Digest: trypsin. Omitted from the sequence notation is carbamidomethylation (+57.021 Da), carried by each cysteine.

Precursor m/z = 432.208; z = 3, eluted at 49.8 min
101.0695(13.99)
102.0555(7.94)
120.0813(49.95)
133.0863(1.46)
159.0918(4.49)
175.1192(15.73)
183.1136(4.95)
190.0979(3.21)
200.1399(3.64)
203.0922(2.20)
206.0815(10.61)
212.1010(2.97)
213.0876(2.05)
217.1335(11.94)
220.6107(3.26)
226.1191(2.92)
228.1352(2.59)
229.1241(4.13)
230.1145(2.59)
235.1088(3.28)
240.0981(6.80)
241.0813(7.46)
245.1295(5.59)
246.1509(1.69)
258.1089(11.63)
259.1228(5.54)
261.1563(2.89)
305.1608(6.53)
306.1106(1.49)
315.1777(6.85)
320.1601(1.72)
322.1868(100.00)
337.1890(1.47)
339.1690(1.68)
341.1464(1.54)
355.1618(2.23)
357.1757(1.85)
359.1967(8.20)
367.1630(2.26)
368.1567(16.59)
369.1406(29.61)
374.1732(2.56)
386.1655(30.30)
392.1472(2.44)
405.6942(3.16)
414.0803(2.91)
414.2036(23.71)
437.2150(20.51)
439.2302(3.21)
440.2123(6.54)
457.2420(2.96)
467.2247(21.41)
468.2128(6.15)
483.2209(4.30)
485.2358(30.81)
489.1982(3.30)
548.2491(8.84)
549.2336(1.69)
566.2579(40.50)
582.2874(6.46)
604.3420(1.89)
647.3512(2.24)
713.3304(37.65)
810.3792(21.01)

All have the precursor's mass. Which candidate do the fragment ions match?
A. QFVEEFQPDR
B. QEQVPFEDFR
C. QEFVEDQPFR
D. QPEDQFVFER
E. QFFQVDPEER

The answer is QEQVPFEDFR, option B. Count the b and y ions that match: 1 for A, 11 for B, 3 for C, 3 for D and 1 for E.

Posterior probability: 99%
Assignments: 175.1192 [y1 +R], 322.1868 [y2 +F], 437.2150 [y3 +D], 566.2579 [y4 +E], 713.3304 [y5 +F], 810.3792 [y6 +P], 405.6942 [y6^2], 258.1089 [b2 +QE], 386.1655 [b3 +Q], 485.2358 [b4 +V], 582.2874 [b5 +P], 305.1608 [y2-NH3], 548.2491 [y4-H2O], 549.2336 [y4-NH3], 240.0981 [b2-H2O], 241.0813 [b2-NH3], 368.1567 [b3-H2O], 369.1406 [b3-NH3], 467.2247 [b4-H2O], 468.2128 [b4-NH3], 101.0695 [a1], 230.1145 [a2], 457.2420 [a4], 200.1399 [int QV-CO], 217.1335 [int PF-CO], 228.1352 [int QV], 245.1295 [int PF], 339.1690 [int EQV-H2O], 357.1757 [int EQV], 374.1732 [int PFE], 392.1472 [int FED], 489.1982 [int PFED], 102.0555 [imm. E], 120.0813 [imm. F]